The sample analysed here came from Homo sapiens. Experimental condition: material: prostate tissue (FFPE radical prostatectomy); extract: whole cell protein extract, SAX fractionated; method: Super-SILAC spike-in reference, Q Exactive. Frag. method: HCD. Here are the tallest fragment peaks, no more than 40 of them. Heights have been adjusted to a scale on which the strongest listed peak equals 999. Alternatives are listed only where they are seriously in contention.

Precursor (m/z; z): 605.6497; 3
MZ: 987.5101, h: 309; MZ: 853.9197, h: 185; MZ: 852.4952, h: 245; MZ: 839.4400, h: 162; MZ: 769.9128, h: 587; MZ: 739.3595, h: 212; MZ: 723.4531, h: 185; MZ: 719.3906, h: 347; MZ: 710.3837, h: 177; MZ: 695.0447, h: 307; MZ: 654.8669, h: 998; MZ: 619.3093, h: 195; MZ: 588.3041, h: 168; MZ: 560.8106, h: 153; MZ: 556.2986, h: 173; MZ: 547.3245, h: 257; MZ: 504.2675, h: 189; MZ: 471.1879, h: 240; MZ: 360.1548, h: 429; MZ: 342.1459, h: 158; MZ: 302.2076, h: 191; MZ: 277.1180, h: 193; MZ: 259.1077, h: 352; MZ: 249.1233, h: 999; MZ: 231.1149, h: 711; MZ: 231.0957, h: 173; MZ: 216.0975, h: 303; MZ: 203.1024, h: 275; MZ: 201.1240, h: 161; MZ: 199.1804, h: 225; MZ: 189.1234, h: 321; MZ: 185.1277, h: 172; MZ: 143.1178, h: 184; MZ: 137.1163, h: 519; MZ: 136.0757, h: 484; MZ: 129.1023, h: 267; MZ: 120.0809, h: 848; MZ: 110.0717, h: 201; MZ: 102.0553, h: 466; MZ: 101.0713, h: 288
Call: EFTESQLQEGKHVIGL, 0.99
Mods: none | Elemental formula: C80H127N21O27 | Matched intensity: 60% | From protein: Transgelin (TAGLN, Q01995) | Species: Homo sapiens | Stretches of unproven order: E1-F2, S5-Q6, L7-Q8, G10-V13, G15-L16
What each peak is: 101.0713 immonium Q; 102.0553 a1; 110.0717 immonium H; 120.0809 immonium F; 189.1234 y2; 203.1024 int. TE-28; 216.0975 int. SQ; 231.0957 int. TE; 249.1233 a2; 259.1077 b2-18; 277.1180 b2; 302.2076 y3; 360.1548 b3-18; 547.3245 y10^2; 654.8669 y12^2; 710.3837 y13-18^2; 719.3906 y13^2; 723.4531 y7; 769.9128 y14^2; 852.4952 y8